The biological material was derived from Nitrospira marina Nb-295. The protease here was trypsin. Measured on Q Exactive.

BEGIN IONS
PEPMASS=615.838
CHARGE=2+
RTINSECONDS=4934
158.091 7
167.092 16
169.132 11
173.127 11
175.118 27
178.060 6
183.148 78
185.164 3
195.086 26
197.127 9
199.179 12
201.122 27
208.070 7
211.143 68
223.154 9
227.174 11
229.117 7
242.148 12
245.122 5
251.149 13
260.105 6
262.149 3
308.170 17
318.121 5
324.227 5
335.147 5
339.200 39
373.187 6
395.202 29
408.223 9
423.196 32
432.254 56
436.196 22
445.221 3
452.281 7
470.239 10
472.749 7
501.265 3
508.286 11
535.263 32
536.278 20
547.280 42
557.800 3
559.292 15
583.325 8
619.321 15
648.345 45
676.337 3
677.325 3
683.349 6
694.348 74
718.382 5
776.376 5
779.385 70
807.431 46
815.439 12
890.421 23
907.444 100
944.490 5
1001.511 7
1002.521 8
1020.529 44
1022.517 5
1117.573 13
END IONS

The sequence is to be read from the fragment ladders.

Precursor m/z = 615.838, charge = 2+, neutral mass = 1229.661 Da.

From the C-terminus, the y series, with water plus one proton (19.018) as its origin:
y1 175.118: +156.100 = R
y2 335.147: +160.029 = C(+57.02)
y3 436.196: +101.049 = T
y4 535.263: +99.067 = V
y5 648.345: +113.082 = L/I
y6 779.385: +131.040 = M
y7 907.444: +128.059 = Q
y8 1020.529: +113.085 = L/I
y9 1117.573: +97.044 = P
How far from the last y ion to MH+? 113.10 = L/I

b ions, from the N-terminus, starting at a proton (1.007):
b2 211.143: +210.136 = possibly L/I + P (order not shown)
b3 324.227: +113.084 = L/I
b4 452.281: +128.054 = Q
b5 583.325: +131.044 = M

Spectrum assigned to LPIQMIVTC(cam)R (calc. 1229.662 Da). The ladders do not distinguish L from I.

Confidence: high
Fragment assignments: [(158.09, "y1-NH3"), (173.13, "internal-VT-CO"), (175.12, "y1"), (183.15, "a2"), (201.12, "internal-VT"), (211.14, "b2"), (242.15, "internal-IQ"), (260.11, "internal-QM"), (318.12, "y2-NH3"), (324.23, "b3"), (335.15, "y2"), (339.20, "internal-PIQ"), (373.19, "internal-IQM"), (436.20, "y3"), (445.22, "y7-H2O²⁺"), (452.28, "b4"), (470.24, "internal-PIQM"), (535.26, "y4"), (559.29, "y9²⁺"), (583.33, "b5"), (648.35, "y5"), (779.39, "y6"), (890.42, "y7-NH3"), (907.44, "y7"), (1002.52, "y8-H2O"), (1020.53, "y8"), (1117.57, "y9")]